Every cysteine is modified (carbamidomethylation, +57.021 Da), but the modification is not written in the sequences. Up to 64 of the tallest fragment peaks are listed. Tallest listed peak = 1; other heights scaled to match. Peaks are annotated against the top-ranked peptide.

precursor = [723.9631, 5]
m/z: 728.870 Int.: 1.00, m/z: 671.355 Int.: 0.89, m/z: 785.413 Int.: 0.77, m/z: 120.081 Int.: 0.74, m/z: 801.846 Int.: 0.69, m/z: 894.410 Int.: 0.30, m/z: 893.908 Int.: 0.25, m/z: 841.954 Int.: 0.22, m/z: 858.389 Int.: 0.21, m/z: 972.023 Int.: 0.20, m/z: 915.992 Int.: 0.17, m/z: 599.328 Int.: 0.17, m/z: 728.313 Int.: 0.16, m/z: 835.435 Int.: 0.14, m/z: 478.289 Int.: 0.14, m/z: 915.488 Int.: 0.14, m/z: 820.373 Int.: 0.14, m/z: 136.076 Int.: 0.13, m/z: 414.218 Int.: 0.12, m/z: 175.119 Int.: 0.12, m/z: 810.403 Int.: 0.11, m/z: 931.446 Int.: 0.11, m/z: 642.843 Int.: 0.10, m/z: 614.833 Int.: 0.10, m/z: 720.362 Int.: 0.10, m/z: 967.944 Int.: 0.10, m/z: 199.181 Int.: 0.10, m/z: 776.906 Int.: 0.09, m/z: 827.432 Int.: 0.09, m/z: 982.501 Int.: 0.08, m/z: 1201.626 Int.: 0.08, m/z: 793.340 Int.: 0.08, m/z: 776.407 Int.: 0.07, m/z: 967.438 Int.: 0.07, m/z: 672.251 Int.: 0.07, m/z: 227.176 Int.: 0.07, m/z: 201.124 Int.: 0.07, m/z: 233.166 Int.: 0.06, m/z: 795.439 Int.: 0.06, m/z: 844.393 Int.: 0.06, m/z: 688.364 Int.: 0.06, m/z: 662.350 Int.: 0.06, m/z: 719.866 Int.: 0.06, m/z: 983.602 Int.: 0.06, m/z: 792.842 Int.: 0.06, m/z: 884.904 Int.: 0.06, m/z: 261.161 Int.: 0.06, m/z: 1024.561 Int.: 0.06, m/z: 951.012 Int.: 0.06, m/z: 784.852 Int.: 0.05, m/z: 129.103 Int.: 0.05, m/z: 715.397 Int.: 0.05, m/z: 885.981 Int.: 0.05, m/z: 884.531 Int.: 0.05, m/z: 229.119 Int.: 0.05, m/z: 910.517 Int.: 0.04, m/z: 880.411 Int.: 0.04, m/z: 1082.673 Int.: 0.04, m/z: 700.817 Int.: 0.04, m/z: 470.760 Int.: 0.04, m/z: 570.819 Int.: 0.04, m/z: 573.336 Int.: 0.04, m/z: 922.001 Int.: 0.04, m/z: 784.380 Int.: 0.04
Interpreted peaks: 175.119 -> y1; 478.289 -> y3; 827.432 -> y6; 414.218 -> y6++; 470.760 -> y7++; 570.819 -> y9++; 599.328 -> y10++; 642.843 -> y11++; 671.355 -> y12++; 728.870 -> y13++; 785.413 -> y14++; 841.954 -> y15++; 915.488 -> y16++; 951.012 -> y17++; 931.446 -> b8; 700.817 -> b12++; 801.846 -> b14++; 858.389 -> b15++; 893.908 -> b16++; 967.438 -> b17++; 810.403 -> y6-NH3; 662.350 -> y12-H2O++; 719.866 -> y13-H2O++; 776.407 -> y14-H2O++; 792.842 -> b14-H2O++; 793.340 -> b14-NH3++; 884.904 -> b16-H2O++; 720.362 -> parent-H2O^5; 199.181 -> int(LI-CO); 201.124 -> int(SI); 227.176 -> int(LI); 229.119 -> int(DI); 233.166 -> int(FL-CO); 261.161 -> int(FL); 672.251 -> int(PQEDSD); 120.081 -> Imm-F; 776.906 -> y14-H2O++ iso1; 894.410 -> b16++ iso1; 915.992 -> y16++ iso1; 967.944 -> b17++ iso1
Best hit: FPEALRGCPQEDSDIAFLIDGSGSIIPHDFRR
Reliability: very high, 99%
Monoisotopic mass: 3614.7576 Da
Precursor mass error: +5.9 ppm
Explained intensity: 81%
Neutral mass: 3614.779 Da

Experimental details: Material from Homo sapiens was analysed. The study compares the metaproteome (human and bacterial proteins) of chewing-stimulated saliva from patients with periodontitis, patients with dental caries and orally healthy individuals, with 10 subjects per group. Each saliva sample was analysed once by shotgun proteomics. Digest: trypsin. Peptide fragmentation: HCD.